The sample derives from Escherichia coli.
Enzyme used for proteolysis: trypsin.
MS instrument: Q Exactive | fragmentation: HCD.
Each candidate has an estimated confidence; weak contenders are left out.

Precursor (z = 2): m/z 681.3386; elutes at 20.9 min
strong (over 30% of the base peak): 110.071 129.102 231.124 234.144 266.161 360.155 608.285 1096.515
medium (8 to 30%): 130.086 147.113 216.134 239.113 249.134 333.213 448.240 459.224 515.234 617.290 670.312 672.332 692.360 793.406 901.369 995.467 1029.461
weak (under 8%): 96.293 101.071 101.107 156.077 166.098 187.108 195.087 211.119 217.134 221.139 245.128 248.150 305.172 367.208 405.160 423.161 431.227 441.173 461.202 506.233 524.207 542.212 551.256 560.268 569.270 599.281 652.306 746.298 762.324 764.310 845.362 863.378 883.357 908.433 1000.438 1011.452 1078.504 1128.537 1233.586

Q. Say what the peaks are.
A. y1 +K = 147.113; y2 +S = 234.144; y3 +V = 333.213; y4 +D = 448.240; y6 +PF = 692.360; y7 +T = 793.406; y8 +D = 908.433; y9 +S = 995.467; y10 +T = 1096.515; y11^2 +H = 617.290; b2 +KH = 266.161; b3 +T = 367.208; b5 +SD = 569.270; b6 +T = 670.312; b9 +PFD = 1029.461; b9^2 = 515.234; b10 +V = 1128.537; b11^2 +S = 608.285; y1-18 = 129.102; y1-17 = 130.086; y2-18 = 216.134; y10-18 = 1078.504; b2-18 = 248.150; b2-17 = 249.134; b5-18 = 551.256; b6-18 = 652.306; b9-18 = 1011.452; b9-18^2 = 506.233; b11-18^2 = 599.281; a1 = 101.107; p-18^2 = 672.332; internal VS = 187.108; internal HT-28 = 211.119; internal PF-28 = 217.134; internal HT = 239.113; internal PF = 245.128; internal PFD = 360.155; internal TSDT = 405.160; internal HTSD = 441.173; internal PFDV = 459.224; internal DTPF = 461.202; immonium H = 110.071

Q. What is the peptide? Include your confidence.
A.
  KHTSDTPFDVSK (prob. 99%)

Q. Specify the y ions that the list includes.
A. y1, y2, y3, y4, y6, y7, y8, y9, y10 and y11.